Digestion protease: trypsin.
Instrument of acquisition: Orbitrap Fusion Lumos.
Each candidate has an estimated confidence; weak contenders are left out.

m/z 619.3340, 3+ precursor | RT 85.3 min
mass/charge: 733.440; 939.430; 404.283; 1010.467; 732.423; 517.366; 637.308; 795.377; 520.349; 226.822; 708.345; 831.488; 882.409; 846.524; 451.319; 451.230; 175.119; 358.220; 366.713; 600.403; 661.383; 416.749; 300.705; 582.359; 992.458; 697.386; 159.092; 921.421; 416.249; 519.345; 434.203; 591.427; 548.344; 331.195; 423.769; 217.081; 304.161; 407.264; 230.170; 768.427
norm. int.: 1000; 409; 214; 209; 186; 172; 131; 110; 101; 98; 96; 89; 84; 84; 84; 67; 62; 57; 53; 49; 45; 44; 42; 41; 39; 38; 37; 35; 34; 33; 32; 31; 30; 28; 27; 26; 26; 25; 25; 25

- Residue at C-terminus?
  R = arginine.

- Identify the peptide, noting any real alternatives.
  1) (tmtpro)-VITDIAGSSAWFER (confidence 99%)

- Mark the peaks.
  175.119 y1, 304.161 y2, 451.230 y3, 637.308 y4, 708.345 y5, 795.377 y6, 882.409 y7, 939.430 y8, 1010.467 y9, 404.283 b1, 517.366 b2, 733.440 b4, 846.524 b5, 434.203 y3-17, 921.421 y8-18, 992.458 y9-18, 600.403 b3-18, 217.081 TD internal, 159.092 imm. W

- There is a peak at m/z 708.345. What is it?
  What appears at m/z 708.345 is y5, namely the last 5 residues (AWFER), charge 1+.

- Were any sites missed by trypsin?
  None present.